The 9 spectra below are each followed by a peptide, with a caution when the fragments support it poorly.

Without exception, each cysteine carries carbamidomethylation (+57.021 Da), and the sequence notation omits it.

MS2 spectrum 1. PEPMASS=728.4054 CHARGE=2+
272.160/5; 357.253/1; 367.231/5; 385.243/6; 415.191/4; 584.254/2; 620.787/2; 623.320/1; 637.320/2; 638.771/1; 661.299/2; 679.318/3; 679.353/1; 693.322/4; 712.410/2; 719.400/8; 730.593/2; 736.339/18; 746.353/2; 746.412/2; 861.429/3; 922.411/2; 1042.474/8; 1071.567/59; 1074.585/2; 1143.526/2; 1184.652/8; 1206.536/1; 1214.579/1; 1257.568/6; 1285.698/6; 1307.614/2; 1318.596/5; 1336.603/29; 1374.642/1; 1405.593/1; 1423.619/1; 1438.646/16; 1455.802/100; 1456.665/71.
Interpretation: VATLPLDQK(hib)QEK - less likely, 25%; VATLPLDQKQEK(hib) - less likely, 10%
Fragment assignments for the leading candidate:
precursor	1455.802
y8	1071.567
y9	1184.652
precursor-H2O^2	719.400
y10	1285.698
b4	385.243
b4-H2O	367.231
b3	272.160
y6	861.429

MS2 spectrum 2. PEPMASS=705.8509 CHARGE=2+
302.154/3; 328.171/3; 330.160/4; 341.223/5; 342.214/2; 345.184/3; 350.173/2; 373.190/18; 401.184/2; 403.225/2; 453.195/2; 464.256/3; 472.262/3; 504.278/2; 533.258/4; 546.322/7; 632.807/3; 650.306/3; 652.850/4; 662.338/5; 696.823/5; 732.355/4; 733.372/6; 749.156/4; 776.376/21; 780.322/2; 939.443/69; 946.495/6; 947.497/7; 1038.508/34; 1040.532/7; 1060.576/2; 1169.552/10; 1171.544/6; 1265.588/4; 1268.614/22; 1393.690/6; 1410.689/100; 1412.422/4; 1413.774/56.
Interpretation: AAVMVYDDANK(hib)K - more likely than not, 80%; AAVMVYDDANKK(hib) - less likely, 10%
Taxon: Mus musculus
Fragment assignments for the leading candidate:
precursor	1410.689
y7	939.443
y8	1038.508
y10	1268.614
y6	776.376
b4	373.190
y9	1169.552
y4	546.322
int(AVM)	302.154
b11^2	632.807
b5	472.262

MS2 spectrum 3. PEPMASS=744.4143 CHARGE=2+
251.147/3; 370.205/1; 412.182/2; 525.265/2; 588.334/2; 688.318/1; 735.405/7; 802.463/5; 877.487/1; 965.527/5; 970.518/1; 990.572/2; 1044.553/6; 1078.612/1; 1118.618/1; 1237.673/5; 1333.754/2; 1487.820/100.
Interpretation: HLLGVEDLLQK(hib)H - about even, 40%
Fragment assignments:
precursor	1487.820
precursor-H2O^2	735.405
y10	1237.673
b2	251.147
y11-NH3	1333.754
b9	990.572
b8	877.487
y2	370.205
b10	1118.618

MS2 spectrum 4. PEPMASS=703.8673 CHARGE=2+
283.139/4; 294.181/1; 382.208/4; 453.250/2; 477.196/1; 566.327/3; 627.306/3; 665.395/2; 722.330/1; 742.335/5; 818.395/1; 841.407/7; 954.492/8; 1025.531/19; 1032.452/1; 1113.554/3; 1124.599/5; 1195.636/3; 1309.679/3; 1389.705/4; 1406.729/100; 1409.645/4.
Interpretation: PNAVALVDAFDFK - almost certain, 99%
Stretches of unproven order: A9-D11, F12-K13
Fragment assignments:
precursor	1406.729
y9	1025.531
y8	954.492
y7	841.407
y6	742.335
y10	1124.599
b4	382.208
b3	283.139
b6	566.327
y12	1309.679
y11	1195.636
y5	627.306
b11	1113.554
b5	453.250
b7	665.395
y2	294.181

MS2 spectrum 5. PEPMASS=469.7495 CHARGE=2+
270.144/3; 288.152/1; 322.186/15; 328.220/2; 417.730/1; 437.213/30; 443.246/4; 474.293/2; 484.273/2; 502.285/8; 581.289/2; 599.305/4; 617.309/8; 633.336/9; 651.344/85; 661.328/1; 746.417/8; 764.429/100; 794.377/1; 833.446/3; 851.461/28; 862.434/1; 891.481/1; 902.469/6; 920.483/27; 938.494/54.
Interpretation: SSLK(hib)DFR - highly likely, 90%
Taxon: Mus musculus
Stretches of unproven order: F6-R7
Fragment assignments:
y5	764.429
y4	651.344
precursor	938.494
y3	437.213
y6	851.461
y2	322.186
y4-H2O	633.336
b4	502.285
b5	617.309
y5-H2O	746.417
int(LK(hib)D)	443.246
b5-H2O	599.305
y6-H2O	833.446
b3-H2O	270.144
int(LK(hib))	328.220
b4-H2O	484.273
a4	474.293
b3	288.152

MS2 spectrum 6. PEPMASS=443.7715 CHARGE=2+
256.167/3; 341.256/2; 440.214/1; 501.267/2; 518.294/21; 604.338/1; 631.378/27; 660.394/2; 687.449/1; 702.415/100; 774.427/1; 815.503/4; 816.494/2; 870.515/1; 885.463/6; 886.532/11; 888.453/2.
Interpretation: ALAIK(hib)ER - highly likely, 90%
Taxon: Mus musculus
Stretches of unproven order: K5-R7
Fragment assignments:
y5	702.415
y4	631.378
y3	518.294
precursor	886.532
y6	815.503
b3	256.167
y3-NH3	501.267

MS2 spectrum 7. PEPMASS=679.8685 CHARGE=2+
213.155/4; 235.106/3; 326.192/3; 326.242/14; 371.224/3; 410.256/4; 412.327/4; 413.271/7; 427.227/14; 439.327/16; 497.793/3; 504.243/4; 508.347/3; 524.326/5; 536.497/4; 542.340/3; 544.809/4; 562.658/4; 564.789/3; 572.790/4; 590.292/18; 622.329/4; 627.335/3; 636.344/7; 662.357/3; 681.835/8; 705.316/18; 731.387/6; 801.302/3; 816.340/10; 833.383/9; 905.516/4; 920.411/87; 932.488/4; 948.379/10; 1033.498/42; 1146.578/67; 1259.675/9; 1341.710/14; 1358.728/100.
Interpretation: VLLLSQDYGK(hib)H - highly likely, 90%
Taxon: Mus musculus
Stretches of unproven order: G9-H11
Fragment assignments:
precursor	1358.728
y7	920.411
y9	1146.578
y8	1033.498
y5	705.316
y4	590.292
b4	439.327
y3	427.227
b3	326.242
y6-NH3	816.340
y6	833.383
y10	1259.675
y9-H2O^2	564.789
b5-H2O	508.347

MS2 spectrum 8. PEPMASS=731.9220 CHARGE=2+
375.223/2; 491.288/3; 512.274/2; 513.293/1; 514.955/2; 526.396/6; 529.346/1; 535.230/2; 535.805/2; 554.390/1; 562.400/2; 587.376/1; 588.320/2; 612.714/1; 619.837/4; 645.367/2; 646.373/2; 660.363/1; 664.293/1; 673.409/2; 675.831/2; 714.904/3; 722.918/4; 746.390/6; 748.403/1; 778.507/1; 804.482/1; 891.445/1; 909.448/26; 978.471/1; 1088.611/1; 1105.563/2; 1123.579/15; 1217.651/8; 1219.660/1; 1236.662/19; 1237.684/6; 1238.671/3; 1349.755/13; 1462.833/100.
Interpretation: LLLK(hib)YSFHEVK - highly likely, 90%
Taxon: Mus musculus
Stretches of unproven order: V10-K11
Fragment assignments:
precursor	1462.833
y7	909.448
y9	1236.662
y8	1123.579
y10	1349.755
b9	1217.651
a4	526.396
y6	746.390
precursor-H2O^2	722.918
int(LK(hib)Y)	491.288
y8-H2O	1105.563
y4	512.274
y3	375.223
int(YSFH)	535.230
b8-H2O^2	535.805
b4	554.390
y7-H2O	891.445
b6	804.482
b8	1088.611

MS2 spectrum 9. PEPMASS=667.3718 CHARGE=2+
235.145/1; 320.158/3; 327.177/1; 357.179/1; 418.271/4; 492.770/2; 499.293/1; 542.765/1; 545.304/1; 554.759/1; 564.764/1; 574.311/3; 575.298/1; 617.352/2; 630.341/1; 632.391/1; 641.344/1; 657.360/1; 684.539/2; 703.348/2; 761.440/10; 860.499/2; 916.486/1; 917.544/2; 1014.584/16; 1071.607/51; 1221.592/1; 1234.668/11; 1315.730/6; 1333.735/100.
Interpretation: VYGPGVEK(hib)TGLK - highly likely, 90%
Taxon: Mus musculus
Stretches of unproven order: T9-K12
Fragment assignments:
precursor	1333.735
y10	1071.607
y9	1014.584
y11	1234.668
y6	761.440
y4	418.271
b3	320.158
y7	860.499
y8	917.544
a2	235.145
b8	916.486
y5	632.391

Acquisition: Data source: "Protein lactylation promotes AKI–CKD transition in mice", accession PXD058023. The sample was prepared from Mus musculus. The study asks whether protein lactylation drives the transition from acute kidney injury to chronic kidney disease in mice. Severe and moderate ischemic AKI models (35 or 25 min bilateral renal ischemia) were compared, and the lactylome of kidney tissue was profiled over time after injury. Proteins were cut into peptides with trypsin. MS instrument: timsTOF Pro. Fragments with a clear isotope pattern were recalculated as singly charged ions.